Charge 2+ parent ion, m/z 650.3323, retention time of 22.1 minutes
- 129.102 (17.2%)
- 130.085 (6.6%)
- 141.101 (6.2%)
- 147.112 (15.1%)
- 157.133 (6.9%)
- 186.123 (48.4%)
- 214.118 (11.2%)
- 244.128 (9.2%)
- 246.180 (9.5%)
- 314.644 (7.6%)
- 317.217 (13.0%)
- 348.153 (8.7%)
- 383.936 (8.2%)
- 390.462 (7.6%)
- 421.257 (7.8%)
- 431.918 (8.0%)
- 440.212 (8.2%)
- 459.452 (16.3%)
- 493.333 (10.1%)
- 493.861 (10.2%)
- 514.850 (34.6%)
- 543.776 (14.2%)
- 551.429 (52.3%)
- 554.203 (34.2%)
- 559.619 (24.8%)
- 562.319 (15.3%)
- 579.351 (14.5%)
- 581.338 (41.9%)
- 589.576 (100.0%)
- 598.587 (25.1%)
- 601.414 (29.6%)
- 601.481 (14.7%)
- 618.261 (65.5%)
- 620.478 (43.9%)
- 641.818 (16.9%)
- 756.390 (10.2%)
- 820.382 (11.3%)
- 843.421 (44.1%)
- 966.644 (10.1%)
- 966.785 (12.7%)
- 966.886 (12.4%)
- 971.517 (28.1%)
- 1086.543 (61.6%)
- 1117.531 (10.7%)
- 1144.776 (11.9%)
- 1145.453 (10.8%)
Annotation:
y1	147.112
y2	246.180
y3	317.217
y6	756.390
y7	843.421
y8	971.517
y9	1086.543
y9²⁺	543.776
b2	214.118
y1-H2O	129.102
y1-NH3	130.085
b4-NH3	440.212
a2	186.123
p-NH3²⁺	641.818
int FEA	348.153
First choice: NVDKSYFEAVK (0.99)
PTMs: none
Calculated monoisotopic mass: 1298.6507 Da
Precursor error: -0.5 ppm
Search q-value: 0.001

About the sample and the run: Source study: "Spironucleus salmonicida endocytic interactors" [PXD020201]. Organism(s): Spironucleus salmonicida. The study looks at the endocytic system of Giardia lamblia and related metamonads, including clathrin heavy chain (CHC) and light chain across lineages. For Spironucleus salmonicida, HA-tagged CHC interactors were identified by native (non-cross-linked) co-immunoprecipitation, with co-IPs from non-transgenic wild-type parasites as controls. Digestion was done with trypsin. Instrument used: Orbitrap Fusion Lumos.